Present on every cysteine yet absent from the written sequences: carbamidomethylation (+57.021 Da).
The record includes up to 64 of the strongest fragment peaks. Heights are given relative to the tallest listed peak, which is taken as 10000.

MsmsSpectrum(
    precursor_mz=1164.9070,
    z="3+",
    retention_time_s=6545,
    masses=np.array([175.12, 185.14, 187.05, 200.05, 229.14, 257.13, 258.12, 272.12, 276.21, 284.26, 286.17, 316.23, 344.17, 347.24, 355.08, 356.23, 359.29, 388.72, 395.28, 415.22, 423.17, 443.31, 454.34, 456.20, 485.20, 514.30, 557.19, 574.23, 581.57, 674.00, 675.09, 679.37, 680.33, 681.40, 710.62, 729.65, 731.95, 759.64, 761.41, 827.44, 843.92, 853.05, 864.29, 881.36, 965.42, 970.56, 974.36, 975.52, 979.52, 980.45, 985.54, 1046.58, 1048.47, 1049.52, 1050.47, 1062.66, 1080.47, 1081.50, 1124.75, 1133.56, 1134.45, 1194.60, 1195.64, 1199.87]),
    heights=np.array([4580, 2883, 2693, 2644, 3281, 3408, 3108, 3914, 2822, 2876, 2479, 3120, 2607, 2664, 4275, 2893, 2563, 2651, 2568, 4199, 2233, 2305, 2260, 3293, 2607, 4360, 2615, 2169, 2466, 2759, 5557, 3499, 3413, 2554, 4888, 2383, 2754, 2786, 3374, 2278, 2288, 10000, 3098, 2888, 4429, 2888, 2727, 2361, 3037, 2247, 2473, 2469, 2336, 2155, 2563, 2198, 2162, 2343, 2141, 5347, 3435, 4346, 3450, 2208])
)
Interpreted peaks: y1 +R 175.12, y2 +T 276.21, y3 +A 347.24, y6 +CTA 679.37, y9 +GQD 979.52, y10 +T 1080.47, y11 +N 1194.60, b3 +APF 316.23, b4 +V 415.22, b5 +V 514.30, y9 isotope 980.45, y11 isotope 1195.64
Leading candidate: APFVVFSDADLDAAVQGAVAGALINTGQDCTAATR
ID confidence: good
Modifications: only the fixed ones | Precursor mass error: +0.0 ppm | Share of listed intensity explained: 20% | Bonds covered: 10 of 34 | Precursor neutral mass: 3491.699 Da

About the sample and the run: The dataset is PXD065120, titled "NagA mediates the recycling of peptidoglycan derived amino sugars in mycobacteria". Species of origin: Mycolicibacterium smegmatis. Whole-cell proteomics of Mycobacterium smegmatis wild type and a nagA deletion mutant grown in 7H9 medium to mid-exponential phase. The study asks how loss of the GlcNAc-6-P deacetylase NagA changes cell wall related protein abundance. Conditions of this sample: material: whole cells; medium: Middlebrook 7H9; time: mid-exponential phase (OD600 0.8); genotype: wild type. enzyme=trypsin. For these measurements the instrument was Orbitrap Fusion. MS2 resolution: low (0.5 m/z tolerance).